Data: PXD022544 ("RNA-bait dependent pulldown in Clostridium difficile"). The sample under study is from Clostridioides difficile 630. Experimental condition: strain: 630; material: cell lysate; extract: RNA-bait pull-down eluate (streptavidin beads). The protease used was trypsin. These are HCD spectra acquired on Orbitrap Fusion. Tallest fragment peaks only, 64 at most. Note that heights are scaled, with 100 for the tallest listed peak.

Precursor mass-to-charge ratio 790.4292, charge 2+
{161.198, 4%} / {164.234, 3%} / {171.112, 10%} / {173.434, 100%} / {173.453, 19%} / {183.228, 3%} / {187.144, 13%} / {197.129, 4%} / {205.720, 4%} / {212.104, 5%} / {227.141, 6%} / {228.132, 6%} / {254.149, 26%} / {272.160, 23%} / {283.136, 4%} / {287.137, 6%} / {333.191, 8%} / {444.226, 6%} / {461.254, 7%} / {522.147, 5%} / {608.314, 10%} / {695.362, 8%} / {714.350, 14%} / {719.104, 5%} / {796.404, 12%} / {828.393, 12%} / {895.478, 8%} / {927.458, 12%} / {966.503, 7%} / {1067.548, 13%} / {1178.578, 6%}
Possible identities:
* GITIQTAVTSFQWK (0.99)
PTMs: none
Molecular formula: C73H114N18O21
Theoretical neutral mass: 1578.8406 Da
Precursor mass error: +2.1 ppm
Intensity explained: 39%
Protein match: Tetracycline resistance protein Tn5397 (tetM, Q188V1)
Protein positions: 53-66
Marked peaks:
  254.15 b(3)-18
  272.16 b(3)
  1067.55 y(9)
  796.40 y(6)
  608.31 y(4)
  171.11 b(2)
  695.36 y(5)
  333.19 y(2)
  895.48 y(7)
  966.50 y(8)
  461.25 y(3)
  1178.58 y(10)-17
  444.23 y(3)-17